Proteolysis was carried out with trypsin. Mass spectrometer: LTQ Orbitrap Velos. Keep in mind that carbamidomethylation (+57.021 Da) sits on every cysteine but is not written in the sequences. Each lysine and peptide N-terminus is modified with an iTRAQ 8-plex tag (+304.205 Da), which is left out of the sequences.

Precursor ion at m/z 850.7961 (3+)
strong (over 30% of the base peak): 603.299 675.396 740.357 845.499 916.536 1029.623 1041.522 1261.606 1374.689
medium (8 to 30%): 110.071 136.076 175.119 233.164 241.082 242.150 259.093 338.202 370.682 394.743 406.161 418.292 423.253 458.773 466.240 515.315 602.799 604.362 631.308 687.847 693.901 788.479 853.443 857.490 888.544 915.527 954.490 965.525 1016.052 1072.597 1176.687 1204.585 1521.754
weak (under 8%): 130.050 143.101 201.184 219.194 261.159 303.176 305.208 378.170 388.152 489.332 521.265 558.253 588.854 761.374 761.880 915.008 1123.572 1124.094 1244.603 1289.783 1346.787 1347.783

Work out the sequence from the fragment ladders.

The neutral mass of the precursor (m/z 850.7961, 3+) is 2549.366 Da.

y ladder from the C-terminus, baseline water + proton = 19.018:
y1 175.119: +156.101 = R
y2 303.176: +128.057 = Q
y3 466.240: +163.064 = Y
y4 603.299: +137.059 = H
y5 740.357: +137.058 = H
y6 853.443: +113.086 = L/I
y7 954.490: +101.047 = T
y8 1041.522: +87.032 = S
y9 1204.585: +163.063 = Y
y10 1261.606: +57.021 = G
y11 1374.689: +113.083 = L/I
y12 1521.754: +147.065 = F
From the end of the y ladder to the whole peptide (MH+): 1028.62 = residues left unassigned

b fragments, read from the N-terminus, starting with one proton (1.007):
b1 418.292: +417.285 = L/I with the terminal +304.21
b2 489.332: +71.040 = A
b3 604.362: +115.030 = D
b4 675.396: +71.034 = A
b5 788.479: +113.083 = L/I
b6 845.499: +57.020 = G
b7 916.536: +71.037 = A
b8 1029.623: +113.087 = L/I
b9 1176.687: +147.064 = F
b10 1289.783: +113.096 = L/I
b11 1346.787: +57.004 = G

We match the spectrum to LADALGAIFLGYSTLHHYQR, calculated mass 2549.370 Da. Note that the steps do not separate L from I.

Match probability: 0.99
Explained peaks: Imm-H = 110.071; Imm-Y = 136.076; y1 = 175.119; internal-IF-CO = 233.164; internal-ALG = 242.150; internal-IF = 261.159; y2 = 303.176; y5(2+) = 370.682; b1 = 418.292; y3 = 466.240; b2 = 489.332; y8(2+) = 521.265; y9(2+) = 602.799; y4 = 603.299; b3 = 604.362; y10(2+) = 631.308; b4 = 675.396; y11(2+) = 687.847; y5 = 740.357; y12(2+) = 761.374; y12(2+) 13C = 761.880; b5 = 788.479; b6 = 845.499; y6 = 853.443; a7 = 888.544; b7 = 916.536; y7 = 954.490; b8 = 1029.623; y8 = 1041.522; b9 = 1176.687; y9 = 1204.585; y10 = 1261.606; b10 = 1289.783; b11 = 1346.787; b11 13C = 1347.783; y11 = 1374.689; y12 = 1521.754